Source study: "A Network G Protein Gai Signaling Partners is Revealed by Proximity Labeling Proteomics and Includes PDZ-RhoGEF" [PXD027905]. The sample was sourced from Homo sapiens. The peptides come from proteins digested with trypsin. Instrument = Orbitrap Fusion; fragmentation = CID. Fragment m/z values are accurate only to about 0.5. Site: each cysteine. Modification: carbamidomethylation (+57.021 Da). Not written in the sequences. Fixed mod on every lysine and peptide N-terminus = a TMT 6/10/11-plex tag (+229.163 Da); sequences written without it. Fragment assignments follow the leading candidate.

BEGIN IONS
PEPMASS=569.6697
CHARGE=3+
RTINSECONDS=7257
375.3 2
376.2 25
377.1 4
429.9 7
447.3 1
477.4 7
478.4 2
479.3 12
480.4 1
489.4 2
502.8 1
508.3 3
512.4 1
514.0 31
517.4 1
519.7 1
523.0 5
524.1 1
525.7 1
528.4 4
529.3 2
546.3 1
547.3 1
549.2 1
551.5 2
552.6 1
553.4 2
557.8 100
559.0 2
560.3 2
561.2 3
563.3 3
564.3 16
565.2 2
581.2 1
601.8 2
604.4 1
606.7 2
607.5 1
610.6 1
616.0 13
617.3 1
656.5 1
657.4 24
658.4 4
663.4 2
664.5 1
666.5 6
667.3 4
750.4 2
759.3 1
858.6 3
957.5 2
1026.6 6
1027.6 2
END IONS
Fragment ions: 376.2 (y1+), 377.1 (y1+ 13C), 429.9 (b6++), 477.4 (y2+), 478.4 (y2+ 13C), 479.3 (b7++), 514.0 (b8-H2O++), 523.0 (b8++), 564.3 (y3+), 565.2 (y3+ 13C), 616.0 (b10++), 657.4 (b11-H2O++), 663.4 (y4+), 664.5 (y4+ 13C), 750.4 (y5+), 858.6 (b6+), 1026.6 (b8-H2O+), 1027.6 (b8-H2O+ 13C)
Possible peptides: {"EDLTAVVSVSTK": "very high"}
Modifications: only the fixed ones | Molecular formula: C69[13C]8H133N15[15N]2O25 | Theoretical neutral mass: 1705.9868 Da | Precursor error: +0.3 ppm | Backbone bonds with an ion: 6 of 11 | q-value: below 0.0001 | Taxon: Homo sapiens | Observed mass: 1705.987 Da | Stretches of unproven order: E1-V6